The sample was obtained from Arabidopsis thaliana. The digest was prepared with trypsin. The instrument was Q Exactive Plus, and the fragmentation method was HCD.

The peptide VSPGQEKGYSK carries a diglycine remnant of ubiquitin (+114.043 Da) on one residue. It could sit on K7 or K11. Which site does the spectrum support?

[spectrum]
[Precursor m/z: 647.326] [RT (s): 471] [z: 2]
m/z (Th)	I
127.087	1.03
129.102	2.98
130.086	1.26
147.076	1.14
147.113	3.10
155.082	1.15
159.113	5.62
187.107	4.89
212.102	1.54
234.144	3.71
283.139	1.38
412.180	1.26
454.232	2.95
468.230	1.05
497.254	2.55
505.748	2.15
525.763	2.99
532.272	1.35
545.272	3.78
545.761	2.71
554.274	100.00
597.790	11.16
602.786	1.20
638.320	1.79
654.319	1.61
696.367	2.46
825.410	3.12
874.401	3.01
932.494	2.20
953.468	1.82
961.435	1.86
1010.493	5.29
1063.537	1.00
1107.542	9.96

The modification lies on K7, hence VSPGQEK[+114.0429]GYSK. What is seen for y1 at 147.113, y2 at 234.144 and y4 at 454.232 fits K7 and does not fit K11.

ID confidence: high, 99%
What each peak is: 127.087 (int. PG-CO), 129.102 (y1-H2O), 130.086 (y1-NH3), 147.113 (y1), 155.082 (int. PG), 159.113 (a2), 187.107 (b2), 234.144 (y2), 283.139 (int. PGQ), 412.180 (int. PGQE), 454.232 (y4), 468.230 (y7-H2O++), 505.748 (y8++), 545.272 (y9-H2O++), 545.761 (y9-NH3++), 554.274 (y9++), 597.790 (y10++), 638.320 (p-H2O++), 654.319 (int. PGQEK[+114.0429]), 696.367 (y5), 825.410 (y6), 953.468 (y7), 1010.493 (y8), 1107.542 (y9)